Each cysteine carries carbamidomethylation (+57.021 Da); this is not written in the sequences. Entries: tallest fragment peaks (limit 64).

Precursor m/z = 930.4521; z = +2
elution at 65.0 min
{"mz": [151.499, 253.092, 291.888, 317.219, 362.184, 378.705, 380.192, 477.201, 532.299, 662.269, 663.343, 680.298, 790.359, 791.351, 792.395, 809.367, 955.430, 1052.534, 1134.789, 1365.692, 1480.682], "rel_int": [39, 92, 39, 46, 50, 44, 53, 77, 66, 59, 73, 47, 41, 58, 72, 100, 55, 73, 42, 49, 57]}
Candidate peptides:
- ELHDNAQFIEMSGAGLK, 0.99
Modifications: none; Calculated mass: 1858.8883 Da; Precursor error: +0.7 ppm; Matched intensity: 69%; Bond coverage: 9 of 16; From protein: Inosine-5'-monophosphate dehydrogenase (guaB, A0A0H2ZNT2)
Peak identities: 317.219: y3; 532.299: y6; 663.343: y7; 792.395: y8; 1052.534: y10; 1365.692: y13; 1480.682: y14; 380.192: b3; 680.298: b6; 955.430: b8; 362.184: b3-18; 477.201: b4-18; 790.359: b7-18; 253.092: internal HD

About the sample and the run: The study's record names Streptococcus pneumoniae TIGR4 and Streptococcus pneumoniae D39. Recorded for this sample: strain: D39; genotype: wild type; material: cell lysate; extract: size-exclusion fractions 4-5, >10 kDa, SDS-PAGE band. Peptides were generated by digestion with trypsin. Acquisition was done on Q Exactive HF.